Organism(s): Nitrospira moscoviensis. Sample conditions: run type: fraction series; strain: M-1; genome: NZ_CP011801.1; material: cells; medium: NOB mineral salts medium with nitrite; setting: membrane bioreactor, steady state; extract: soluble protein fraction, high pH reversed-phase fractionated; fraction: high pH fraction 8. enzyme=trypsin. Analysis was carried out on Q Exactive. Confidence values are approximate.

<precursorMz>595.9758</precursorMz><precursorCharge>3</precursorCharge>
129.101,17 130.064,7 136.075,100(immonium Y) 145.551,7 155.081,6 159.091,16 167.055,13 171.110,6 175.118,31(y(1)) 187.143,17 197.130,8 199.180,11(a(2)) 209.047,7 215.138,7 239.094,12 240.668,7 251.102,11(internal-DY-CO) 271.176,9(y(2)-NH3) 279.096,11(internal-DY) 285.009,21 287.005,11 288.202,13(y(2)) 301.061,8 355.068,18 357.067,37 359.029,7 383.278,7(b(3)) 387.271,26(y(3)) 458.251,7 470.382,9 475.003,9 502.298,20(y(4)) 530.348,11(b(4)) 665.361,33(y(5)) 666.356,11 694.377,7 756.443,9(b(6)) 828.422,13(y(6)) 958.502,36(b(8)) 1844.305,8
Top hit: LIRFPESDYYDVLR
Estimated confidence: 99%
Competing matches: n/a
Calculated mass: 1784.9097 Da | Mass error: -2.3 ppm | Matched intensity: 54% | Backbone bonds with an ion: 9 of 13 | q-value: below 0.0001 | Protein match: NAD kinase (ppnK, A0A0K2GC27) | Organism: Nitrospira moscoviensis